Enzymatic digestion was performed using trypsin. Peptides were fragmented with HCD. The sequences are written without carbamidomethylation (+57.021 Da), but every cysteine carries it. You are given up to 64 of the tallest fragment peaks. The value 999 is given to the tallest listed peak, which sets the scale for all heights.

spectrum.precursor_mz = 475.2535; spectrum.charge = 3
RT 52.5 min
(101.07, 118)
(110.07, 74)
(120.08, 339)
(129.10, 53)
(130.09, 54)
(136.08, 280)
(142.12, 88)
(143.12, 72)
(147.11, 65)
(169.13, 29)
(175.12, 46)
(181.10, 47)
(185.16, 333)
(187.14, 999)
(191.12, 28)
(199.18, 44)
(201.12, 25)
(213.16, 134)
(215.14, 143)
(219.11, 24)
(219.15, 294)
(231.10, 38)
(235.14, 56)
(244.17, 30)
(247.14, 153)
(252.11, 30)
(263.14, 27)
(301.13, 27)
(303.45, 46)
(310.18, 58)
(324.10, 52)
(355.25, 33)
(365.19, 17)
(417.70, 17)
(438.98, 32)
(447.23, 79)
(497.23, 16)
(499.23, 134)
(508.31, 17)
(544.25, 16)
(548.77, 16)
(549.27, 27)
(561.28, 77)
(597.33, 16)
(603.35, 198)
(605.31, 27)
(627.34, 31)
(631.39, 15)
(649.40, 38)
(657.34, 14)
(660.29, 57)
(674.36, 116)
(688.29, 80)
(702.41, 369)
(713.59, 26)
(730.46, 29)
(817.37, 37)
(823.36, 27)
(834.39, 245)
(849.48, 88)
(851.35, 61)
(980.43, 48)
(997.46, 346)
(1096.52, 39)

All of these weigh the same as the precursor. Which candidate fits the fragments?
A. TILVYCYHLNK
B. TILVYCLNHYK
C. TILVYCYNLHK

B, i.e. TILVYCLNHYK.

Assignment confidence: 99%
Peak labels: 187.14: a2 | 997.46: y7 | 185.16: int. LV-CO | 136.08: imm. Y | 834.39: y6 | 215.14: b2 | 213.16: int. LV | 499.23: y7++ | 674.36: y5 | 447.23: y3 | 561.28: y4 | 110.07: imm. H | 147.11: y1 | 310.18: y2 | 235.14: int. VY-CO | 130.09: y1-NH3 | 129.10: y1-H2O | 324.10: int. YC | 980.43: y7-NH3 | 1096.52: y8 | 817.37: y6-NH3 | 252.11: int. NH | 605.31: y9++ | 263.14: int. VY | 301.13: int. HY | 417.70: y6++ | 365.19: int. LNH | 548.77: y8++ | 544.25: y4-NH3 | 657.34: y5-NH3